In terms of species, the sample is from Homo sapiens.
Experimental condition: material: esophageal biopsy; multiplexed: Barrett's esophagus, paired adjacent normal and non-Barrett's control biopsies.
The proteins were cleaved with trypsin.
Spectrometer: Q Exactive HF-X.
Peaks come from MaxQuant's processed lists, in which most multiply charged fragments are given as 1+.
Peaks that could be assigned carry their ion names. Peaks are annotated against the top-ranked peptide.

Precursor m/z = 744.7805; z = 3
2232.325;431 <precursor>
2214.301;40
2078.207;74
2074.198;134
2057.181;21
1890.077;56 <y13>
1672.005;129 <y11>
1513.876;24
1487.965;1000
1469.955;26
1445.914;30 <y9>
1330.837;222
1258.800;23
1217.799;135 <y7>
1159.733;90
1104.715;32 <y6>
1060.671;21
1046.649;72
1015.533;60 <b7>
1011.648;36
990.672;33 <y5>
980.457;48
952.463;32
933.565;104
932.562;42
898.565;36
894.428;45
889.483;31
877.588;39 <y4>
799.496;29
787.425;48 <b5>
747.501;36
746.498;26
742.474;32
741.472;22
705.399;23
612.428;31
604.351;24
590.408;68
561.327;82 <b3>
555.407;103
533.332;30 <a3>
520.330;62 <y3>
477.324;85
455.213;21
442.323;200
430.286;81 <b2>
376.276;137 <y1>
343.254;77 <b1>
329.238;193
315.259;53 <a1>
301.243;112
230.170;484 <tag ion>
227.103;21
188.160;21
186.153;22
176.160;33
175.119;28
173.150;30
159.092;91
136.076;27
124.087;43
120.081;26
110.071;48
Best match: (tmt)-ISMPEIDLNLK(tmt)GSK(tmt)
Confidence in the match: 99%
Modifications: a TMT 6/10/11-plex tag on the N-terminus, a TMT 6/10/11-plex tag on K11 and a TMT 6/10/11-plex tag on K14 | Calculated mass: 2231.3168 Da | Precursor error: +1.3 ppm | Cleavages seen: 10 of 13 | Taxon: Homo sapiens | Precursor neutral mass: 2231.320 Da | Order taken from the database: P4-E5, I6-D7, G12-S13